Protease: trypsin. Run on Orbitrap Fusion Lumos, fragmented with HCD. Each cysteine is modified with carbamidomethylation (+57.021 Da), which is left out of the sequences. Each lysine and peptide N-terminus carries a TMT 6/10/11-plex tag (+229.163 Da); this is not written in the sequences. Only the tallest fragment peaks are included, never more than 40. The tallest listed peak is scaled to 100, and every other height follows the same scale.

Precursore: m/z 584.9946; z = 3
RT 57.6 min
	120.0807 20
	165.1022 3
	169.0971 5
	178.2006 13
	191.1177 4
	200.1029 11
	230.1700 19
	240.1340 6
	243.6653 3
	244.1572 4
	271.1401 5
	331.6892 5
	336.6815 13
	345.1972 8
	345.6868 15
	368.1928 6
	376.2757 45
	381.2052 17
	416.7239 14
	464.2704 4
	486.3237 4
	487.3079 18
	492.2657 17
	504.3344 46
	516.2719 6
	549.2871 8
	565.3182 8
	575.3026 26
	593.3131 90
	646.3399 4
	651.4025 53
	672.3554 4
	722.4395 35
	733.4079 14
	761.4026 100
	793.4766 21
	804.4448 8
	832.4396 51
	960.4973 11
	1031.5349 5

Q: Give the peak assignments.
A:
b5 761.40
b3 593.31
y3 651.40
b6 832.44
y2 504.33
y1 376.28
y4 722.44
b3-H2O 575.30
y5 793.48
immonium F 120.08
whole tag 230.17
y2-NH3 487.31
b2 492.27
a5 733.41
int(AQ) 200.10
b7 960.50
a3 565.32
b1 345.20
a6 804.44
int(PAAQ) 368.19
int(PAA) 240.13
int(PA) 169.10
int(AAQ) 271.14
b8 1031.53
a2 464.27
y2-NH3(2+) 244.16
y2-H2O 486.32
b4-H2O 672.36

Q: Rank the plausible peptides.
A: DFTPAAQAAFQK
ID confidence: 99%

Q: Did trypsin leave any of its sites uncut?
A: No, none.

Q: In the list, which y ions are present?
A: y1, y2, y3, y4 and y5.